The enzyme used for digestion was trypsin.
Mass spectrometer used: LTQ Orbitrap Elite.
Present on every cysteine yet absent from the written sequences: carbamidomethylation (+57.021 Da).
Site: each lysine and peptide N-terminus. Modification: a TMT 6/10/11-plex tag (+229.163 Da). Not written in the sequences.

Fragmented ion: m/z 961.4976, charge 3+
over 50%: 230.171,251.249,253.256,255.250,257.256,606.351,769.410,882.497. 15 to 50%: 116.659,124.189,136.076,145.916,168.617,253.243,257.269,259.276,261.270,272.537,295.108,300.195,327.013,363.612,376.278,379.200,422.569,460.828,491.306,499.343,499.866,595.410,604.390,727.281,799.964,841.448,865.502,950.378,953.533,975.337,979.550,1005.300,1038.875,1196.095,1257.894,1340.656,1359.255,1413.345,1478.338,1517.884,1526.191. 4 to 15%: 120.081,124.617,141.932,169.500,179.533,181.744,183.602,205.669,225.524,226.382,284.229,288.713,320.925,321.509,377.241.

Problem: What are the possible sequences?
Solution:
1) FTQYLASNNCTFNLNNFIDK	0.99

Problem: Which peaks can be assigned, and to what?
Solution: b5 at 882.497; b4 at 769.410; intact tag at 230.171; b3 at 606.351; y1 at 376.278; imm(Y) at 136.076; y5 at 865.502; b6 at 953.533; y3 at 604.390; y6 at 979.550; y2 at 491.306; b1 at 377.241; imm(F) at 120.081

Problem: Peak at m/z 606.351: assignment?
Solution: For m/z 606.351, the assignment is b3: the first 3 residues (FTQ), charge 1+.